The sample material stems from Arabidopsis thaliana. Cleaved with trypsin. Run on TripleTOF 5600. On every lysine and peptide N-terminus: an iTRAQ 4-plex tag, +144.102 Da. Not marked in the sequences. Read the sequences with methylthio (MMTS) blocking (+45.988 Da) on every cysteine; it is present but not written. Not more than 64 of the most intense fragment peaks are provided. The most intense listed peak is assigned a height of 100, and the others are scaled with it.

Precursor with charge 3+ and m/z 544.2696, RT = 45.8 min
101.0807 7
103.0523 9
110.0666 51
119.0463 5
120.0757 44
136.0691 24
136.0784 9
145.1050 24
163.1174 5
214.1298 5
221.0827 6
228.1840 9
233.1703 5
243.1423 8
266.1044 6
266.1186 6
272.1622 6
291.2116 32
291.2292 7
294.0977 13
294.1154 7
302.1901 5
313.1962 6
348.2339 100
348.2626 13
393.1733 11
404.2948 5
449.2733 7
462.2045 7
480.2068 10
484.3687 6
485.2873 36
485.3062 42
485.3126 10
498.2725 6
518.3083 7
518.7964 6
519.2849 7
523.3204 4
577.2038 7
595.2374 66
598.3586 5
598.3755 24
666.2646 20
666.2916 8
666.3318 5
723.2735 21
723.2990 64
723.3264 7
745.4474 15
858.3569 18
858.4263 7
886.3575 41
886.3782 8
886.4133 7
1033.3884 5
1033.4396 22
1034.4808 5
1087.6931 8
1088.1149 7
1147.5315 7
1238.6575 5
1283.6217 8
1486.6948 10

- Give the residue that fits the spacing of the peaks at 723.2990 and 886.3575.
  The interval measures 163.0585 and matches tyrosine (Y), residue mass 163.0633.

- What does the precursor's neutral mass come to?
  1629.787 Da [(m/z − 1.00728) × 3].

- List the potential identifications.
  CVSDAGYFIHGK (prob. 0.99)

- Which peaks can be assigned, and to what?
  y(2) at 348.2339 | b(4) at 595.2374 | b(6) at 723.2990 | b(7) at 886.3575 | y(3) at 485.2873 | y(1) at 291.2116 | y(4) at 598.3755 | b(8) at 1033.4396 | b(5) at 666.2646 | a(7) at 858.3569 | y(5) at 745.4474 | b(2) at 393.1733 | b(3) at 480.2068 | Imm-Y at 136.0784 | b(3)-H2O at 462.2045 | y(8)²⁺ at 518.7964

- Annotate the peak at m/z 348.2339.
  Peak at m/z 348.2339, assigned y(2): the last 2 residues (GK), charge 1+.

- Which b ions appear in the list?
  b2, b3, b4, b5, b6, b7 and b8.

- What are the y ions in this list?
  y1, y2, y3, y4, y5 and y8.